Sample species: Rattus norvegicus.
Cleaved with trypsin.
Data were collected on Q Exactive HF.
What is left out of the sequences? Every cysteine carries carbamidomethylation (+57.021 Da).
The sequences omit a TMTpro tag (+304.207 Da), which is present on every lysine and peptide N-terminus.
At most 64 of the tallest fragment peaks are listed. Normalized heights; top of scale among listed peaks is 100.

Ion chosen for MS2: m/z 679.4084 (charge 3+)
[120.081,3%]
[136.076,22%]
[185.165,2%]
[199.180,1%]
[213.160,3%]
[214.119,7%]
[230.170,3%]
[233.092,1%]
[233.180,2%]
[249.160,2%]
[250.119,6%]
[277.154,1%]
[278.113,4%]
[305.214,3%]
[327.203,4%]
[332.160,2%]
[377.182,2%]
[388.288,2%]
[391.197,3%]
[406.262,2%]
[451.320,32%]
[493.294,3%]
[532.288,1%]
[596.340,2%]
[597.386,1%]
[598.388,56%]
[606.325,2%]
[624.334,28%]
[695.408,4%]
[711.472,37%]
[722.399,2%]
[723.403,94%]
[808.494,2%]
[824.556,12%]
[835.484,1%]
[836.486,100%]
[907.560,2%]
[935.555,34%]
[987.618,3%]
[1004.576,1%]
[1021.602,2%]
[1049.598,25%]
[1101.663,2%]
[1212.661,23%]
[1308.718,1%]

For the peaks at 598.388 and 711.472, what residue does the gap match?
Gap of 113.084 observed, consistent with residue mass 113.084 for leucine or isoleucine (L/I).

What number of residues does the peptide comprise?
Residues: 12.

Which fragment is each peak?
- 836.486: b5
- 723.403: b4
- 598.388: y2
- 711.472: y3
- 935.555: b6
- 451.320: y1
- 624.334: b3
- 1049.598: b7
- 1212.661: b8
- 136.076: immonium Y
- 824.556: y4
- 214.119: internal VN
- 250.119: internal NY-CO
- 327.203: internal LVN
- 695.408: a4
- 278.113: internal NY
- 391.197: internal NYL
- 493.294: b2
- 120.081: immonium F
- 305.214: whole tag
- 213.160: internal VL
- 987.618: y5
- 185.165: internal VL-CO
- 406.262: b1
- 1101.663: y6
- 606.325: b3-H2O
- 808.494: a5
- 249.160: internal YL-CO
- 596.340: a3
- 907.560: a6
- 1021.602: a7
- 377.182: internal VNY
- 277.154: internal YL
- 1308.718: b9-NH3

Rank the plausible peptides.
TSMVLVNYLLFK
Certainty: 0.99

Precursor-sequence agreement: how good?
Error -0.2 ppm vs. calculated m/z 679.4085.

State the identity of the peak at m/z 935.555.
m/z 935.555 = b6; the first 6 residues (TSMVLV), charge 1+.

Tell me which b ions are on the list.
b1, b2, b3, b4, b5, b6, b7 and b8.